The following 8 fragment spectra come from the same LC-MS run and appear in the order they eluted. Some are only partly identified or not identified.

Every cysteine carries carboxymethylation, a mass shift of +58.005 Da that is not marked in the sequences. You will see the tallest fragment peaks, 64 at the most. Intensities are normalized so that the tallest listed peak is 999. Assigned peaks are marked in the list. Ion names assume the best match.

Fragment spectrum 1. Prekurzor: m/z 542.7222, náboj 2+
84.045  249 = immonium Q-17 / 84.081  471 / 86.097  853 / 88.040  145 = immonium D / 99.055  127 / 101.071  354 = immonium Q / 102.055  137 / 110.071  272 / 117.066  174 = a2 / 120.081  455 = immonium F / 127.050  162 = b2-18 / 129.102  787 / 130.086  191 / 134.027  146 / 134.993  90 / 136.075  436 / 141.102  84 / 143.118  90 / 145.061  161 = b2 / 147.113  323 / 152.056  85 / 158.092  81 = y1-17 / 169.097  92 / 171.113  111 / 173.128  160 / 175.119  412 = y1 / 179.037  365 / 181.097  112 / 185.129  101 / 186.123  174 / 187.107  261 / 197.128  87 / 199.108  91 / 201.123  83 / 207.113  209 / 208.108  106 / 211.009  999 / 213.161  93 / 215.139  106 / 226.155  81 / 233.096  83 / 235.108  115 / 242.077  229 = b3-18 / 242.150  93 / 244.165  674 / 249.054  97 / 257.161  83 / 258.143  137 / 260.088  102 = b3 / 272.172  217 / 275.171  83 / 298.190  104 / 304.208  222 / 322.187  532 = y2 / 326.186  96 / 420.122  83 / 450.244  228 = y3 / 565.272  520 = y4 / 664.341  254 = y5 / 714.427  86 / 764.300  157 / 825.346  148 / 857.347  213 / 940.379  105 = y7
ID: GSDCVDQFR
Certainty: 99%
Other candidates: none
Formula: C43H65N13O18S | Calculated mass: 1083.4291 Da | Cleavages seen: 7 of 8 | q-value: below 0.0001 | Organism: Callithrix jacchus

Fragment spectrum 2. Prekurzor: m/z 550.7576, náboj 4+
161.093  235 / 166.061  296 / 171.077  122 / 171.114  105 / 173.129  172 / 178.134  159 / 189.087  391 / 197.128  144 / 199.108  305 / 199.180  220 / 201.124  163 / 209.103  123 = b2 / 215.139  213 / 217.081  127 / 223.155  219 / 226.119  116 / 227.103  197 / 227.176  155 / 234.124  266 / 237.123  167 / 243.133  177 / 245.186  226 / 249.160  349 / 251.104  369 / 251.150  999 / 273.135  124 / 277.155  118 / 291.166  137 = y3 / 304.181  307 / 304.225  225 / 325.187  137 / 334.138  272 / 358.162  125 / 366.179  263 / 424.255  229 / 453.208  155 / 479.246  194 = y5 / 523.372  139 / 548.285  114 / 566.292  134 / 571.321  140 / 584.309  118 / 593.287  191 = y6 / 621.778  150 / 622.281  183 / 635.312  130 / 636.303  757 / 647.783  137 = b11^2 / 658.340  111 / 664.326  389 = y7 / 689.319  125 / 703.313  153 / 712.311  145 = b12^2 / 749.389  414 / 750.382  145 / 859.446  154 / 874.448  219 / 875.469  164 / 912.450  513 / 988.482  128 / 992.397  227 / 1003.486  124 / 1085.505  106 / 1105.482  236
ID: HAEQERDELADEIANSTSGK
Certainty: 90%
Other candidates: none
Formula: C88H142N28O38 | Calculated mass: 2199.0040 Da | Cleavages seen: 7 of 19 | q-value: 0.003 | Organism: Callithrix jacchus

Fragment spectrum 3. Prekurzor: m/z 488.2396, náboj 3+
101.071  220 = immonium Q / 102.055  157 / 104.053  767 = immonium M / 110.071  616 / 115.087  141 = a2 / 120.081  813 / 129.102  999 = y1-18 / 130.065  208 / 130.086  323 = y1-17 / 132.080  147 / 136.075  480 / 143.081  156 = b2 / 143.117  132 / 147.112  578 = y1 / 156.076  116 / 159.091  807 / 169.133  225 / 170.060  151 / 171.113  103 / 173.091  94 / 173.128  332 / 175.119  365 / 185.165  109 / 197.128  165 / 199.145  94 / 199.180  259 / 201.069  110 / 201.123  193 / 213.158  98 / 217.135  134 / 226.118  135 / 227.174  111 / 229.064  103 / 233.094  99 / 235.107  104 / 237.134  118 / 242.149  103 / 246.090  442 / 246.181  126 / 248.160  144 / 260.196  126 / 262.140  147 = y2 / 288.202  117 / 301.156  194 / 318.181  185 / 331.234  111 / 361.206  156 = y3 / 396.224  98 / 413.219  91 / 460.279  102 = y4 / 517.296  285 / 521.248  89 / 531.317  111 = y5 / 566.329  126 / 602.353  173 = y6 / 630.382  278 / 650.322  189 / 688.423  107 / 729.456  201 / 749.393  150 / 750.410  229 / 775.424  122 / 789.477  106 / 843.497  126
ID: AAQLCGAGMAAVVDK
Certainty: 99%
Other candidates: none
Formula: C60H103N17O21S2 | Calculated mass: 1461.6956 Da | Cleavages seen: 7 of 14 | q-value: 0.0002
Probably mixed in: MNVLADALK, charge 2, m/z 487.77; its peaks: b2 246.090, y2 260.196, y3 331.234, y5 517.296, y6 630.382, y7 729.456, y8 843.497

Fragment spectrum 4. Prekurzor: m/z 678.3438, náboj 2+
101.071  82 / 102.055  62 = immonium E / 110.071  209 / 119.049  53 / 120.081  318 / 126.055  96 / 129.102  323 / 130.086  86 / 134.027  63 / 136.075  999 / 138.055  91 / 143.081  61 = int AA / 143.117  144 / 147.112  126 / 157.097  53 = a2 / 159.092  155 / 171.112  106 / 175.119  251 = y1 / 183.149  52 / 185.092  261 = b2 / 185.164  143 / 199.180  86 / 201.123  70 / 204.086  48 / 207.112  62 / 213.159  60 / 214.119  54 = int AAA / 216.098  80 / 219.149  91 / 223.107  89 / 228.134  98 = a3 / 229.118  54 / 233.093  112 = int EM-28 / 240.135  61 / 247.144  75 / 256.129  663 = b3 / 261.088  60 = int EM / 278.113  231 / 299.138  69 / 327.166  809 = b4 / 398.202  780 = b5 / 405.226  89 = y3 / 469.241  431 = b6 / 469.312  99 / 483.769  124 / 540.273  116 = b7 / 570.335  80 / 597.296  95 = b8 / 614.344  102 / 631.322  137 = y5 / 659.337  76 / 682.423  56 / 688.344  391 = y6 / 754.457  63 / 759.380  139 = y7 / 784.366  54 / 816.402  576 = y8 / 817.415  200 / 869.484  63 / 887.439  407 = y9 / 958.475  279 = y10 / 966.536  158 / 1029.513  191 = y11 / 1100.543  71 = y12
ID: (ac)-AAAAAAAGAGPEMVR
Certainty: 99%
Other candidates: none
Formula: C56H94N18O19S | Calculated mass: 1354.6663 Da | Cleavages seen: 11 of 14 | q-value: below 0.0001 | Organism: Callithrix jacchus

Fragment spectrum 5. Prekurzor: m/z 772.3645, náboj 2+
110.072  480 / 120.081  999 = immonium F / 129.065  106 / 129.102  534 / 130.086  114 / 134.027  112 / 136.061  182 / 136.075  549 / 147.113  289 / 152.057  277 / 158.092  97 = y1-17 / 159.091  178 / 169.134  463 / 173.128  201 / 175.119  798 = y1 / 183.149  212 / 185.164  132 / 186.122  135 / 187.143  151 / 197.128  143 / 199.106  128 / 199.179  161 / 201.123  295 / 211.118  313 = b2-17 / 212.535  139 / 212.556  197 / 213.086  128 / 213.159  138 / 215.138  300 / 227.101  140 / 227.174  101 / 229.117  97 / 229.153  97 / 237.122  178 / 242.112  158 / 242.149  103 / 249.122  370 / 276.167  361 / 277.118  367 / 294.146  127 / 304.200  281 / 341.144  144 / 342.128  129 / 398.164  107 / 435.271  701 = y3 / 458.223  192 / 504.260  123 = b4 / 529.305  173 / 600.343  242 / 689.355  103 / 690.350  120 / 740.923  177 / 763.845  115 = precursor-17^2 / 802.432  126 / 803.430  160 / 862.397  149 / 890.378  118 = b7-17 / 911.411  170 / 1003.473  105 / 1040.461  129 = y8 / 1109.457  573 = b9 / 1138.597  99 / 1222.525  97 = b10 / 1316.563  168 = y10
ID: ARFEELCSDLFR
Certainty: 90%
Other candidates: none
Formula: C67H102N18O22S | Calculated mass: 1542.7137 Da | Cleavages seen: 5 of 11 | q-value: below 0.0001

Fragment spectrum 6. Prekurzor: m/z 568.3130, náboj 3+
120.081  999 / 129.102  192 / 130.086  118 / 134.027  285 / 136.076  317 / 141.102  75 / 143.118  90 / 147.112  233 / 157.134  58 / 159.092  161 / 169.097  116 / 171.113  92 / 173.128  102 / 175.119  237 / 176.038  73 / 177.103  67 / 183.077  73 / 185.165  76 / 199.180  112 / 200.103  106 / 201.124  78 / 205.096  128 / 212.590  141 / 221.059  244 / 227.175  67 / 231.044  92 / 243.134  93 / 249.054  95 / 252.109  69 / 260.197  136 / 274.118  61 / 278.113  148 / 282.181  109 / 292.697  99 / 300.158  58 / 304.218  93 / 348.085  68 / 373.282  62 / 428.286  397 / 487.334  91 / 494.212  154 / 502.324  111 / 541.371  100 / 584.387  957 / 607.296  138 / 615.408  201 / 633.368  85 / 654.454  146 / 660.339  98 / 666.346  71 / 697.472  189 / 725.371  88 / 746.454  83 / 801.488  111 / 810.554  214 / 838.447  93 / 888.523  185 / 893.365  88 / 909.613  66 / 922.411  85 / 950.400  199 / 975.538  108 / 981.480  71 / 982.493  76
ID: none found
Part of the spectrum fits: CSSWIELIK, charge 2, m/z 568.79; its peaks: y1 147.112, b2 249.054, y2 260.197, y3 373.282, y4 502.324, y5 615.408, y6 801.488, y7 888.523

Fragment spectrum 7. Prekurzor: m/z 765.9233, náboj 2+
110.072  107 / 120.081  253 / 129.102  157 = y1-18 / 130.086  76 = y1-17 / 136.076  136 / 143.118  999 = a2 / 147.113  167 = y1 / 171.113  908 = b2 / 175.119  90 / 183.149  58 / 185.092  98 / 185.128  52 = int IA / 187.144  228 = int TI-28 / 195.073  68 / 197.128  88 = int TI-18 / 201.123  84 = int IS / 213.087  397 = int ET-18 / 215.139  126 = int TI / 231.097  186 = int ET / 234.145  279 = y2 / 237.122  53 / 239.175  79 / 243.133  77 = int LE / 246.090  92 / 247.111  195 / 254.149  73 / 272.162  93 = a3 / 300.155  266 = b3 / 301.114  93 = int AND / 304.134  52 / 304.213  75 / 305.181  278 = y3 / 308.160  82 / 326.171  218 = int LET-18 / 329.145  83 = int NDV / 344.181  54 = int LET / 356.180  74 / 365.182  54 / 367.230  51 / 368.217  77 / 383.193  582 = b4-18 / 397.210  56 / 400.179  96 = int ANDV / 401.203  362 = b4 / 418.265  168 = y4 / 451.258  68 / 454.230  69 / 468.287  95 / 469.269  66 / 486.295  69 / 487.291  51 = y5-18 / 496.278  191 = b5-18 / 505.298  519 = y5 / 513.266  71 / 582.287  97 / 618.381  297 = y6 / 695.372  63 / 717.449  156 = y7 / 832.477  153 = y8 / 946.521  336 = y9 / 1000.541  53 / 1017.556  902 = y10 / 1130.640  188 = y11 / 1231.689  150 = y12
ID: GLETIANDVISLASK
Certainty: 99%
Other candidates: none
Formula: C66H115N17O24 | Calculated mass: 1529.8301 Da | Cleavages seen: 13 of 14 | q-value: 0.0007 | Organism: Callithrix jacchus

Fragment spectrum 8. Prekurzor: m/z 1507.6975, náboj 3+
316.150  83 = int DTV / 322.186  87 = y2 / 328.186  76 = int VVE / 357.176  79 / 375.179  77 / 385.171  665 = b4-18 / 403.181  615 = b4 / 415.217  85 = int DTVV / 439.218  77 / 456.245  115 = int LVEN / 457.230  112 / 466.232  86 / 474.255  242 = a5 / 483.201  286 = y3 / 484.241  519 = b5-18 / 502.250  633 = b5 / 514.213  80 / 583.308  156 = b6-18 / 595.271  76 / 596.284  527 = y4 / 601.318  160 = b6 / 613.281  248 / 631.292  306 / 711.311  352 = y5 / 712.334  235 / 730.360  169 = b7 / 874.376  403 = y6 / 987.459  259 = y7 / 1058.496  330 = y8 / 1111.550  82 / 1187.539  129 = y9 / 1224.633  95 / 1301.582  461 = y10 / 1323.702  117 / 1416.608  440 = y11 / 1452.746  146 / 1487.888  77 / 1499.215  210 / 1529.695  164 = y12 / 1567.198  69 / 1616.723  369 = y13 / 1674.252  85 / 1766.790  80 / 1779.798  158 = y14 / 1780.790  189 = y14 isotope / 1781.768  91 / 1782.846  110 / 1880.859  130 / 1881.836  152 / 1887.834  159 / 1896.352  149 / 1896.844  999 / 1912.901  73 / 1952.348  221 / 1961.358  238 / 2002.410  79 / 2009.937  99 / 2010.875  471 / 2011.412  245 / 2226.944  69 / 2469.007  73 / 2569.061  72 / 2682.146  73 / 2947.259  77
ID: VSDTVVEPYNATLSVHQLVENTDETYSIDNEALYDICFR
Certainty: 99%
Other candidates: none
Formula: C197H298N48O72S | Calculated mass: 4520.0853 Da | Cleavages seen: 17 of 38 | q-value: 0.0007

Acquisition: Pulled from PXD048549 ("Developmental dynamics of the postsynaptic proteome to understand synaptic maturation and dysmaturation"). Species listed for the study: Callithrix jacchus and Mus musculus. The study tracks how the protein composition of the postsynaptic density changes during brain development in mice (2 to 12 weeks) and common marmosets (0 to 24 months) using label-free proteomics of purified postsynaptic density fractions. This dataset holds a single marmoset brain run, so it supports no within-dataset comparison. Sample conditions: health: normal; time: adult; extract: postsynaptic density fraction. For digestion, trypsin was used. The spectra come from Q Exactive HF-X, and fragmentation was by HCD.